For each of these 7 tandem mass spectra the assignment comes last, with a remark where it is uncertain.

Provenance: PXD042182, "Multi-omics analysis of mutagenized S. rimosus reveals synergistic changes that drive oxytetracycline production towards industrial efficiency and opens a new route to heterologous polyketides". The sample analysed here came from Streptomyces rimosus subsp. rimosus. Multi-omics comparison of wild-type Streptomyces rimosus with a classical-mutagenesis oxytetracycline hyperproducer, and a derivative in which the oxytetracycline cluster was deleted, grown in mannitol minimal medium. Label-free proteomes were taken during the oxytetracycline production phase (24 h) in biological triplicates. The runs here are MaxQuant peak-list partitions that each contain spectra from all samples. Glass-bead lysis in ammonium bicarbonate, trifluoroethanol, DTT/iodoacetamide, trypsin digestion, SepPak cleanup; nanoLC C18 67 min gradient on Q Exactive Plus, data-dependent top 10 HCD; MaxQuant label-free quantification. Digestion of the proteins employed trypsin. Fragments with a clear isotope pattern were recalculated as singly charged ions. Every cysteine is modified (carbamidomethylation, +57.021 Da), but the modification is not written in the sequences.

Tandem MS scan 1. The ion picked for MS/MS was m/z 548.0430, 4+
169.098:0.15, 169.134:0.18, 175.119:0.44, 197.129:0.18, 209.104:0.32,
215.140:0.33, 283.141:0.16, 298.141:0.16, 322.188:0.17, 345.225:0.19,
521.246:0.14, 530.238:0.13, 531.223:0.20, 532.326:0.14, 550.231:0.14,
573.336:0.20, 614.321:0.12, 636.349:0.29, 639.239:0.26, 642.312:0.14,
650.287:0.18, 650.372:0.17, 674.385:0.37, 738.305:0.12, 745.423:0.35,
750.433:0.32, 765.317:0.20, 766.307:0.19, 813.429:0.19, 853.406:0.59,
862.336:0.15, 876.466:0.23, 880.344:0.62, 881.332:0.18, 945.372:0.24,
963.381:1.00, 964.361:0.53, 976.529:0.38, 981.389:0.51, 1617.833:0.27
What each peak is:
y1: 175.119
y4: 532.326
y6: 750.433
y8: 976.529
y15: 1617.833
b2: 209.104
b3: 322.188
Peptide: AHIIHPGGHVGHPEFAPFLR - 0.90
Mass error: -0.6 ppm | Cleavages seen: 7 of 19 | Protein: HTH-type transcriptional regulator RutR (rutR4, A0ABY3ZAP4)

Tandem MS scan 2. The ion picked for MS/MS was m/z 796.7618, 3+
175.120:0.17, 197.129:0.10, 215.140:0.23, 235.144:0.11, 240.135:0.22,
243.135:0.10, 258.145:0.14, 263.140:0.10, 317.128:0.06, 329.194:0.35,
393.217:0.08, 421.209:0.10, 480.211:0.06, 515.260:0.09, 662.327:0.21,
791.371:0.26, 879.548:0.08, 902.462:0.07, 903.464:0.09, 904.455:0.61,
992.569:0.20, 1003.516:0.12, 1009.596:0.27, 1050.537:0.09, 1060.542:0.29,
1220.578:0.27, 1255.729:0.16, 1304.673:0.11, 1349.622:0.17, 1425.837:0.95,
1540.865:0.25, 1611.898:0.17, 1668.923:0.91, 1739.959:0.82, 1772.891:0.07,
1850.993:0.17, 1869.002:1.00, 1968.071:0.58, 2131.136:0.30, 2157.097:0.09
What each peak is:
y1: 175.120
y10: 1009.596
y12: 1255.729
y14: 1425.837
y15: 1540.865
y16: 1611.898
y17: 1668.923
y18: 1739.959
y19: 1869.002
y20: 1968.071
y21: 2131.136
b3: 258.145
b4: 421.209
y10-17: 992.569
y19-18: 1850.993
b3-18: 240.135
a4: 393.217
VP internal: 197.129
VY-28 internal: 235.144
VY internal: 263.140
Peptide: ASVYVEAGADGIFVPGAVRPGTVR - 0.90
Mass error: +1.6 ppm | Cleavages seen: 11 of 23 | Protein: Carboxyvinyl-carboxyphosphonate phosphorylmutase (bcpA1, A0ABY3YUX1)

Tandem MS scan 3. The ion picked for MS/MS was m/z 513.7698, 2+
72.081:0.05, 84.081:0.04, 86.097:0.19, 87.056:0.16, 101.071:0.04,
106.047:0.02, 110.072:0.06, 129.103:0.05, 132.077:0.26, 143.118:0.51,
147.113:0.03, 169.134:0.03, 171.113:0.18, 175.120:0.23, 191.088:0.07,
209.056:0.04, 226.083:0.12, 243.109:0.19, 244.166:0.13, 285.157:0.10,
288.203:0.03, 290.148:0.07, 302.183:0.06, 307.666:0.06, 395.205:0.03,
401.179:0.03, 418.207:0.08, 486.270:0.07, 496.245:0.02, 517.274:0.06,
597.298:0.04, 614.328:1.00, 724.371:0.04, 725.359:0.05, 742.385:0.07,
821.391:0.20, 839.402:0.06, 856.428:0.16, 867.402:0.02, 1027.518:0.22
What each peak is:
y1: 175.120
y2: 290.148
y3: 418.207
y4: 517.274
y5: 614.328
y5^2: 307.666
y6: 742.385
y7: 856.428
b2: 171.113
b3: 285.157
y3-17: 401.179
y5-17: 597.298
y6-18: 724.371
y6-17: 725.359
y7-17: 839.402
b4-18: 395.205
a2: 143.118
NQ internal: 243.109
V immonium: 72.081
L/I immonium: 86.097
N immonium: 87.056
Q immonium: 101.071
Peptide: GINQPVQDR - 0.99
Mass error: -0.3 ppm | Cleavages seen: 7 of 8 | Protein: Carbamoyl phosphate synthase small chain (carA3, A0ABY3ZBT9)

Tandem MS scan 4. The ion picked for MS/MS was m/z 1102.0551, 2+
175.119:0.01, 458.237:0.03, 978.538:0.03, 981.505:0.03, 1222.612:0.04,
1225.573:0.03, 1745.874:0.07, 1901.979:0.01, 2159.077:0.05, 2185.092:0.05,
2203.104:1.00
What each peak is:
y1: 175.119
y9: 978.538
y11: 1222.612
y16: 1745.874
y17: 1901.979
b4: 458.237
b9: 981.505
b11: 1225.573
precursor: 2203.104
Peptide: TAERPPLTDEDIAANLASYR - 0.90
Mass error: +1.8 ppm | Cleavages seen: 5 of 19 | Protein: Tyrosine--tRNA ligase (tyrS, A0ABY3Z915)

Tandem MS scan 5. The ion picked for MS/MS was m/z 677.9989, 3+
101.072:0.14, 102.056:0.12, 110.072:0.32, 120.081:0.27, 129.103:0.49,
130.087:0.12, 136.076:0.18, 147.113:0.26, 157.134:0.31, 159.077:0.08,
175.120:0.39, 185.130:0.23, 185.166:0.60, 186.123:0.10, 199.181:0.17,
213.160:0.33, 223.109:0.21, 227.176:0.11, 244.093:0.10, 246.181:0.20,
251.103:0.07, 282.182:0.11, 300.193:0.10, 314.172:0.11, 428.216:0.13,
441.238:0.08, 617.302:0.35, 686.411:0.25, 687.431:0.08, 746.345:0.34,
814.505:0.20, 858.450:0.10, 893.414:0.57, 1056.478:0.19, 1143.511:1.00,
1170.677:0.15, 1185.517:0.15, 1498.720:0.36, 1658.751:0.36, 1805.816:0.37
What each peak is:
y1: 175.120
y14: 1498.720
y15: 1658.751
y16: 1805.816
b2: 227.176
y4-17^2: 223.109
a2: 199.181
E immonium: 102.056
H immonium: 110.072
F immonium: 120.081
Peptide: LLFCGSSTHWRPGASAER - 0.60 or something else - 0.40

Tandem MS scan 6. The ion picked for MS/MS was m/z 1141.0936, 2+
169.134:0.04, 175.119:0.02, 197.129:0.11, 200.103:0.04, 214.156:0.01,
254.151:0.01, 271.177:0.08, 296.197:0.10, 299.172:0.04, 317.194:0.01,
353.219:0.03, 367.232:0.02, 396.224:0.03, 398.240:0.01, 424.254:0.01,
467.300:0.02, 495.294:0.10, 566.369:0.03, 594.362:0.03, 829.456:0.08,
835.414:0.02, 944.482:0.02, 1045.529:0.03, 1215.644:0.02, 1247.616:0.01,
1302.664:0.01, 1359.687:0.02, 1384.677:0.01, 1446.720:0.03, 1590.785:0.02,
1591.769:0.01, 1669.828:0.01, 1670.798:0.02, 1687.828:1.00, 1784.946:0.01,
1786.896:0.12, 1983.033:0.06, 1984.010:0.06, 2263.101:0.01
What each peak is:
y1: 175.119
y3: 317.194
y8: 829.456
y9: 944.482
y10: 1045.529
y12: 1215.644
y13: 1302.664
y14: 1359.687
y15: 1446.720
y17: 1590.785
y18: 1687.828
y19: 1786.896
y21: 1983.033
b3: 200.103
b4: 299.172
b5: 396.224
b6: 495.294
b7: 594.362
y18-18: 1669.828
y18-17: 1670.798
y18-18^2: 835.414
a4: 271.177
a6: 467.300
a7: 566.369
VP-28 internal: 169.134
VP internal: 197.129
GVP internal: 254.151
VPV internal: 296.197
GVPV internal: 353.219
Peptide: AAGVPVVPGSSGSGLTDAQLAEAAR - 0.99
Mass error: +0.7 ppm | Cleavages seen: 15 of 24 | Protein: biotin carboxylase (accA2, A0ABY3Z7D3)

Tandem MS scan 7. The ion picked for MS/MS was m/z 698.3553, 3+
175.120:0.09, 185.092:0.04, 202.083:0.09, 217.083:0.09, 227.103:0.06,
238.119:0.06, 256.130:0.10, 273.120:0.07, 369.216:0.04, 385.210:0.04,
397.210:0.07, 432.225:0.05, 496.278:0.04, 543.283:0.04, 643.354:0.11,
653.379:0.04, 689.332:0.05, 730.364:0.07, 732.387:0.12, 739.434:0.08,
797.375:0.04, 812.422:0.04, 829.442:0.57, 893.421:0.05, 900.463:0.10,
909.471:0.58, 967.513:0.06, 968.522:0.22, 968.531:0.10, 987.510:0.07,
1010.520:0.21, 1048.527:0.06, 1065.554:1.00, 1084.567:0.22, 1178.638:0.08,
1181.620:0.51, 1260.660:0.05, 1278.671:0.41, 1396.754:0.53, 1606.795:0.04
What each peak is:
y8: 732.387
y9: 829.442
y11: 987.510
y12: 1084.567
y13: 1181.620
y14: 1278.671
b2: 202.083
b3: 273.120
y9-17: 812.422
y14-18: 1260.660
b9-18: 797.375
SAP-18 internal: 238.119
SAP internal: 256.130
APSI internal: 369.216
PSIS internal: 385.210
Peptide: NSAPSISSAPPPSAPPASSVSGK - 0.90
Mass error: +0.2 ppm | Cleavages seen: 8 of 22 | Protein: Phosphate transport system permease protein (pstC, A0ABY3Z1I2)